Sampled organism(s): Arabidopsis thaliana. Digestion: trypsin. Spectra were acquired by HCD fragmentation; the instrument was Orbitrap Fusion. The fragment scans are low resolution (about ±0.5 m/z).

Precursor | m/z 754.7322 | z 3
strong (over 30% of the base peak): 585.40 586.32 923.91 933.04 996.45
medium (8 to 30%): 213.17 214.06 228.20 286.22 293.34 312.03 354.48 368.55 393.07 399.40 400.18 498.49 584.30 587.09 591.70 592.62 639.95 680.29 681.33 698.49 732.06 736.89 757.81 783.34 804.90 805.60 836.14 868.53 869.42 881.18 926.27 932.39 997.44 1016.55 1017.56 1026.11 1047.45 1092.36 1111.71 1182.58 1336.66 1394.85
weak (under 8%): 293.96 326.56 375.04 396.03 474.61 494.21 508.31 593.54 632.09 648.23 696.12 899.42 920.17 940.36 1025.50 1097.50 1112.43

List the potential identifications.
IVWPGTHDSATNDIGIPLISR
Chance of being right: 99%
Runners-up: nothing close

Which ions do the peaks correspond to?
213.17 b2, 293.34 y5^2+, 375.04 y3, 399.40 b3, 585.40 y5, 586.32 y5 isotope, 698.49 y6, 736.89 y14^2+, 783.34 b15^2+, 804.90 y15^2+, 868.53 y8, 869.42 y8 isotope, 923.91 y18-18^2+ or y18-17^2+, 932.39 y18^2+, 1016.55 y19-18^2+, 1025.50 y19^2+, 1097.50 y10

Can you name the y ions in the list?
y3, y5, y6, y8, y10, y14, y15, y18 and y19.